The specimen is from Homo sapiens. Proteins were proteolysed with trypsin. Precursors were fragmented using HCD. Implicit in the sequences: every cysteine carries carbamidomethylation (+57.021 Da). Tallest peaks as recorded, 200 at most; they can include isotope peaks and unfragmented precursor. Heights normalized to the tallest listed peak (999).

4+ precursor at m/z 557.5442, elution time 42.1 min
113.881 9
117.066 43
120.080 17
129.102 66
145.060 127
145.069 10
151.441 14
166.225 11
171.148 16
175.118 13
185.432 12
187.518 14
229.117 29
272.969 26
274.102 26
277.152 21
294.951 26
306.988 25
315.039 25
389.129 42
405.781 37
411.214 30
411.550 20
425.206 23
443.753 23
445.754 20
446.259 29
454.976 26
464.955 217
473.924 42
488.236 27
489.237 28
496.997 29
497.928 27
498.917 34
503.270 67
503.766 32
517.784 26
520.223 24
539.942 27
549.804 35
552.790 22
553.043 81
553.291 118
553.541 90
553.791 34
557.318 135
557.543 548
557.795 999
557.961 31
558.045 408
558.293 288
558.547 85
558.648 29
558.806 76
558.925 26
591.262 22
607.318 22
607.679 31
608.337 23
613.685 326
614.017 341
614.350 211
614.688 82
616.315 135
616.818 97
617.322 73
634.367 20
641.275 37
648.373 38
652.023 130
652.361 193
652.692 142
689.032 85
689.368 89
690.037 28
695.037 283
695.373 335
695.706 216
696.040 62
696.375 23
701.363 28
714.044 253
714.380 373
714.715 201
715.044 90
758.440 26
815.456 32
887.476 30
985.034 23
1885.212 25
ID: SGEDPLVKGIPEDKNPFKEK (strong)
Modified residues: none
Formula: C99H159N25O33
Precursor mass error: -2.5 ppm
Matched intensity: 78%
Protein: Guanine nucleotide-binding protein G(I)/G(S)/G(O) subunit gamma-11 (GNG11, P61952)
Position in protein: 48-67
Organism: Homo sapiens
Observed mass: 2226.148 Da
Marked peaks: a2 117.066, Imm-F 120.080, y1-H2O 129.102, b2 145.060, b3 274.102, b4 389.129, y10^3 411.214, y10^3 isotope 411.550, y7^2 445.754, y8^2 503.270, p-H2O^4 553.043, p-NH3^4 553.291, p-NH3^4 isotope 553.541, p-NH3^4 2nd isotope 553.791, p^4 557.543, p^4 isotope 557.795, p^4 2nd isotope 558.045, p^4 3rd isotope 558.293, y10-H2O^2 607.318, y16^3 613.685, y16^3 isotope 614.017, y16^3 2nd isotope 614.350, y16^3 3rd isotope 614.688, y10^2 616.315, y10^2 isotope 616.818, y10^2 2nd isotope 617.322, y5 648.373, y17^3 652.023, y17^3 isotope 652.361, y17^3 2nd isotope 652.692, y18^3 695.037, y18^3 isotope 695.373, y18^3 2nd isotope 695.706, y18^3 3rd isotope 696.040, y12^2 701.363, y19^3 714.044, y19^3 isotope 714.380, y19^3 2nd isotope 714.715, y19^3 3rd isotope 715.044